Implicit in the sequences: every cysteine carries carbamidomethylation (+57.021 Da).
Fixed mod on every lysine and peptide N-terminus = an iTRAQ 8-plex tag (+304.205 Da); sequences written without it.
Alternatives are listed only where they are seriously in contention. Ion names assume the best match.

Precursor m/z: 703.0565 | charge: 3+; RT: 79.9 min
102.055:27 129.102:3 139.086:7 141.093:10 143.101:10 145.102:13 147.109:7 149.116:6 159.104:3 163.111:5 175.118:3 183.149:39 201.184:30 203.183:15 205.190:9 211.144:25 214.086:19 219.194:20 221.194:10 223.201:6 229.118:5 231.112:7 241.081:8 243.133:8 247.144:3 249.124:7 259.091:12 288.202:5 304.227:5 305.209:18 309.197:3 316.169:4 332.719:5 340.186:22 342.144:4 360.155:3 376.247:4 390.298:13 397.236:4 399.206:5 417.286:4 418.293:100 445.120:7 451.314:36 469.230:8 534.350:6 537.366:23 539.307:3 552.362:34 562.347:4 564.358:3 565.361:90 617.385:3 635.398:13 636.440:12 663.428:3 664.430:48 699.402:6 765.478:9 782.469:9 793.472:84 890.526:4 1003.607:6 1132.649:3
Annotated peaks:
ion	m/z
y1	451.314
y2	552.362
y3	699.402
b1	418.293
b2	565.361
b3	664.430
b4	793.472
b5	890.526
b6	1003.607
b7	1132.649
y2-H2O	534.350
y3-CH4SO	635.398
y4-CH4SO	782.469
a1	390.298
a2	537.366
a3	636.440
a4	765.478
int. PL-CO	183.149
int. PL	211.144
int. VE	229.118
int. EE-H2O	241.081
int. LE	243.133
int. FV	247.144
int. EE	259.091
int. EPL	340.186
int. EPLE	469.230
E immonium	102.055
cleaved tag	305.209
Leading candidate: LFVEPLEEFM(ox)TK (99%)
Chemical formula: C84[13C]14H155N19[15N]2O27S
Intensity explained: 72%
Precursor neutral mass: 2106.148 Da
Order taken from the database: E8-F9

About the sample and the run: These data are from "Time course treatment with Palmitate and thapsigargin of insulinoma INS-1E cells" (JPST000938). The sample material stems from Rattus rattus. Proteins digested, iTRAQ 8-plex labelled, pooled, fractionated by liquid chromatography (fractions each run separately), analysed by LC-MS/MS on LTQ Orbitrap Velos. The sample: material: INS-1E insulinoma cells; strain: INS-1E. Enzyme used for proteolysis: trypsin. Fragmentation by HCD; spectra measured on LTQ Orbitrap Velos.